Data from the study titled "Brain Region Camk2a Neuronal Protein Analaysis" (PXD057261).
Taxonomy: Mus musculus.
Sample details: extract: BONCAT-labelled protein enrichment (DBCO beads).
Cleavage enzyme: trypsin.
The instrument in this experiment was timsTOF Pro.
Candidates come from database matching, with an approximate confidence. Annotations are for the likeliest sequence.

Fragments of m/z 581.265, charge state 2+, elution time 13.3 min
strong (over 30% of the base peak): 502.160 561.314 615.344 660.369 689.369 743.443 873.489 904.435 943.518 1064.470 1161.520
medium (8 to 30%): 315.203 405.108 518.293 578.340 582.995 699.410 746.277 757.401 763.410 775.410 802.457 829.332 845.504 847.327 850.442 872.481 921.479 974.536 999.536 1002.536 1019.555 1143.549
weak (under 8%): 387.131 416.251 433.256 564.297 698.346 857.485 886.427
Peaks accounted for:
315.20  y3 +PAK
416.25  y4 +T
660.37  y6 +PF
775.41  y7 +D
904.44  y8 +E
1064.47  y9 +C[+57.0215]
387.13  b3 +PC[+57.0215]E
502.16  b4 +D
746.28  b6 +PF
847.33  b7 +T
757.40  y7-18
886.43  y8-18
829.33  b7-18
1161.52  precursor
405.11  int C[+57.0215]ED
Top candidate: PC[+57.0215]EDPFTPAK (prob. 0.99)
Molecular formula: C51H76N12O17S; Calculated mass: 1160.5172 Da; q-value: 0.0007; Organism: Mus musculus; Measured neutral mass: 1160.515 Da; Peptide ends: one end was not made by the enzyme; Order not fixed by the main ion series: P5-F6, P8-K10